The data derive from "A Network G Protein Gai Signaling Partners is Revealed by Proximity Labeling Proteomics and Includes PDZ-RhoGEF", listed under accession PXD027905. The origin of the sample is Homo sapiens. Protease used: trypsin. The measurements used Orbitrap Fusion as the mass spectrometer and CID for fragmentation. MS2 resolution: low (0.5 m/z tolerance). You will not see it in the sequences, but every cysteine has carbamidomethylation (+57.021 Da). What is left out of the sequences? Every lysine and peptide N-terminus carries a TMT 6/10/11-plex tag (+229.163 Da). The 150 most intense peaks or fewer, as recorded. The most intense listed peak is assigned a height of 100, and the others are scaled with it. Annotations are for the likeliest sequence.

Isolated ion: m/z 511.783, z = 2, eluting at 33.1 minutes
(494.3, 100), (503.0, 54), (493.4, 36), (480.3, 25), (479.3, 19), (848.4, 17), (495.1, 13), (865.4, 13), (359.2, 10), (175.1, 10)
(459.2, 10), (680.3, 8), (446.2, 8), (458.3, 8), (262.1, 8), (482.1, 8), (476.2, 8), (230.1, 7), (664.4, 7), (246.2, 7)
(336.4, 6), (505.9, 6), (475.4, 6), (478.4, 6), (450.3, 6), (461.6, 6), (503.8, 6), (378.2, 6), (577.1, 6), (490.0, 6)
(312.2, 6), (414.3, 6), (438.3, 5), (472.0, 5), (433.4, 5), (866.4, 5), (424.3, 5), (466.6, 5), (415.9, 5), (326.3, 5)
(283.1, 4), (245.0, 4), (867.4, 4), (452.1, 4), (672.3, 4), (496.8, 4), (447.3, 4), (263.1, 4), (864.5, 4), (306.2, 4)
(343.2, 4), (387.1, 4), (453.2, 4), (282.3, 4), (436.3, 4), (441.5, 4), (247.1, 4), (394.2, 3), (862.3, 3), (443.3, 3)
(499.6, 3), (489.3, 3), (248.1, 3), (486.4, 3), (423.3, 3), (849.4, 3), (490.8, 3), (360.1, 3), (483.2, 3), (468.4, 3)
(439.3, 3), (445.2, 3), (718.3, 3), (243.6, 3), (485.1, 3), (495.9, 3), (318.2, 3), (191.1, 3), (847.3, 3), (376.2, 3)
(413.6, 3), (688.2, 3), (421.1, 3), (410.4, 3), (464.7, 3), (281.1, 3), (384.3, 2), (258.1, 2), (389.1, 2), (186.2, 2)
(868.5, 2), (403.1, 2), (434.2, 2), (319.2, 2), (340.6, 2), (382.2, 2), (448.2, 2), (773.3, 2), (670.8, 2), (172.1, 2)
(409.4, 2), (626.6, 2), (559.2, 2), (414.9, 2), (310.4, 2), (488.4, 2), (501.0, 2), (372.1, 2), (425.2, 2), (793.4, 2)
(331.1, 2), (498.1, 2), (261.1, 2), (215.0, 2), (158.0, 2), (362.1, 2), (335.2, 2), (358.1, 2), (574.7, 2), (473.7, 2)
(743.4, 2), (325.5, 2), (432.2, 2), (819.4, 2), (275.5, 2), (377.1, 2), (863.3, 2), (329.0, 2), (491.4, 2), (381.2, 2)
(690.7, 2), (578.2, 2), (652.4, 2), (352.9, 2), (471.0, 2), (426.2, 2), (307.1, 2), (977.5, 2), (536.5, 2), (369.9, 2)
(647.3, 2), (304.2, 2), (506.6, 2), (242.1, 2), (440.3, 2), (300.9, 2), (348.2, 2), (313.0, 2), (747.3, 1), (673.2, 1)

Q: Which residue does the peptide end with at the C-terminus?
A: R, arginine.

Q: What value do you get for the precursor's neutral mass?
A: 1021.551 Da; that is (m/z − 1.00728) times 2.

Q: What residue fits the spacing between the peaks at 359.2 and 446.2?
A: Subtraction gives 87.0, which matches the residue mass of serine (S) (87.0).

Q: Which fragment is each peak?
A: 175.1 y_1 | 246.2 y_2 | 343.2 y_3 | 480.3 y_4 | 664.4 y_6 | 359.2 b_1 | 446.2 b_2 | 680.3 b_4 | 848.4 b_6 | 503.0 precursor-H2O++ | 360.1 b_1 M+1 | 849.4 b_6 M+1

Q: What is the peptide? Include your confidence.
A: ESPHPAR (prob. 0.98)

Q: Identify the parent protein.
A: Testis-expressed protein 2 (TEX2, Q8IWB9), residues 203 to 209.

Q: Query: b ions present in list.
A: b1, b2, b4 and b6.

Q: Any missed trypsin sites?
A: Missed sites: 0.

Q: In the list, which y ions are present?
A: y1, y2, y3, y4 and y6.